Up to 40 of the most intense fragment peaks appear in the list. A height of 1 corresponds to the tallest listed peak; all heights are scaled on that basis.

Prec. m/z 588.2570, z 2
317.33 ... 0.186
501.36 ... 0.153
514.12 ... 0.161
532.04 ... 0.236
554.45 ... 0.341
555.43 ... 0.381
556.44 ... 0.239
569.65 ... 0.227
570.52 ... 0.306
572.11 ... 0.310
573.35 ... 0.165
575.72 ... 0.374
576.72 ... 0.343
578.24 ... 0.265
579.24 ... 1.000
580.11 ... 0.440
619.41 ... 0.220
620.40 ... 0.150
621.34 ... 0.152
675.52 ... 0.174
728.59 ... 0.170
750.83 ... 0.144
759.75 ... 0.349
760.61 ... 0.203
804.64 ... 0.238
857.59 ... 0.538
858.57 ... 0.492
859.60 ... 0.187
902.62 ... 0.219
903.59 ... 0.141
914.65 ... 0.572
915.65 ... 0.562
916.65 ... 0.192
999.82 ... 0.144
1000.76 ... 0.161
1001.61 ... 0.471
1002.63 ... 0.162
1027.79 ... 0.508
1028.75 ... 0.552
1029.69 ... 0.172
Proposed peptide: [+42.0106]-AEEEEEEIR (confident, 98%)
Theoretical neutral mass: 1174.4990 Da
Precursor neutral mass: 1174.499 Da
Stretches of unproven order: E5-I8
What each peak is:
y5 675.52
y6 804.64
y8^2 532.04
b4 501.36
b8 1001.61
prec-18^2 579.24
b8 M+1 1002.63

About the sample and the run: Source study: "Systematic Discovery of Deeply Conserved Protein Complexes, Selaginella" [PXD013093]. Species: Selaginella moellendorffii. Sample details: run type: fraction series; material: green tissue; extract: native protein extract, size exclusion chromatography; fraction: SEC fraction 05. Proteolysis was carried out with trypsin. The measurements were made on Orbitrap Fusion Lumos. The fragment scans are low resolution (about ±0.5 m/z).